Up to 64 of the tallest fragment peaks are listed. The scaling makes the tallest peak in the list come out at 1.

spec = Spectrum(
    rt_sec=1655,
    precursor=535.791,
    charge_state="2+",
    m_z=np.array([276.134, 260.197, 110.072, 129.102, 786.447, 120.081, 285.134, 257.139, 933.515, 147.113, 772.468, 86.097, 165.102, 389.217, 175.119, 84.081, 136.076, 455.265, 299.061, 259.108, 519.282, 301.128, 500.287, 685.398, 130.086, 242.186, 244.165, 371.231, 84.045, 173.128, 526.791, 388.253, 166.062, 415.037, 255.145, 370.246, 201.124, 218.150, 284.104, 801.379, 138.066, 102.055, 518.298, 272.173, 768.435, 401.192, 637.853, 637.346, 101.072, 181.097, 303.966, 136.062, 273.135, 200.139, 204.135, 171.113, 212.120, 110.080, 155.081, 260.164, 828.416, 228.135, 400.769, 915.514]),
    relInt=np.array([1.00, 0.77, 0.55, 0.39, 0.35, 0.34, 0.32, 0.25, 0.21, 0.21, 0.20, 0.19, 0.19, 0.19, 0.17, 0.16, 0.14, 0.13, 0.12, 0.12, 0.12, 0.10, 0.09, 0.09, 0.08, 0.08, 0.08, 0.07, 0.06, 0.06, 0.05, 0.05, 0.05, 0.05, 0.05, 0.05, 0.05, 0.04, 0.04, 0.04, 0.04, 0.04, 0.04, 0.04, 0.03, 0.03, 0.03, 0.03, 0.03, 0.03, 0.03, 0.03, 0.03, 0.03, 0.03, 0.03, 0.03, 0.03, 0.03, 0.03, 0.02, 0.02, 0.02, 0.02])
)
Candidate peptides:
1. HFTSNVLPR (secure)
Formula: C48H75N15O13 | Monoisotopic mass: 1069.5669 Da | Explained intensity: 33%
Interpreted peaks: 86.097 (Imm-L/I) | 110.072 (Imm-H) | 120.081 (Imm-F) | 175.119 (y1) | 255.145 (y2-NH3) | 257.139 (a2) | 272.173 (y2) | 285.134 (b2) | 526.791 (parent-H2O^2) | 685.398 (y6) | 768.435 (y7-H2O) | 786.447 (y7) | 915.514 (y8-H2O) | 933.515 (y8)

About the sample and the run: Taxonomy: Mus musculus. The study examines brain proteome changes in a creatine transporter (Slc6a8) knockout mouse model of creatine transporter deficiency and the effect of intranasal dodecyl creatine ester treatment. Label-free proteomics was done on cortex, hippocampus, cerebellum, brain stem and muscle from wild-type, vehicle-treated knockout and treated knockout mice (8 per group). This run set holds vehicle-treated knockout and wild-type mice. Proteolytic enzyme: trypsin. Which instrument and fragmentation? Q Exactive HF and HCD.